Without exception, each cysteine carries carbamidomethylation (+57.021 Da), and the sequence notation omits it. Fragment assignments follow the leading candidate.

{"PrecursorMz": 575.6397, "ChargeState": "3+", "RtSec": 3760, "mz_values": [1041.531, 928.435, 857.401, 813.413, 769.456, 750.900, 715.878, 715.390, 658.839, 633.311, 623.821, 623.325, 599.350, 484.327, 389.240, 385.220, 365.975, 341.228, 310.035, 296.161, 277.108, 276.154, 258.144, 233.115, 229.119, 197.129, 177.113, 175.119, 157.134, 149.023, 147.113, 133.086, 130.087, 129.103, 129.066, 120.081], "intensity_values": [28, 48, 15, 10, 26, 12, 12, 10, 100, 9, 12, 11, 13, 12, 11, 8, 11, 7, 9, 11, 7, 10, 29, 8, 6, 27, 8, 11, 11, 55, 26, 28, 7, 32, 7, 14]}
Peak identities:
y1: 147.11
y2: 276.15
y3: 389.24
y5: 633.31
y10++: 623.33
y11++: 658.84
y13++: 750.90
b3: 296.16
y1-H2O: 129.10
y1-NH3: 130.09
y2-H2O: 258.14
a2: 197.13
internal ALR: 341.23
internal LRD: 385.22
y10++ M+1: 623.82
Candidate sequences:
1. (pyro)-QIALALRDEVEDLEK, probability 99%
Mods: cyclisation to pyroglutamate on the N-terminus | Calculated mass: 1723.8992 Da | Mass error: -1.1 ppm | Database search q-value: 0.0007 | Stretches of unproven order: Q1-I2, L6-V10, E11-D12

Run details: Peptides were generated by digestion with trypsin. Instrument = Q Exactive HF; fragmentation = HCD.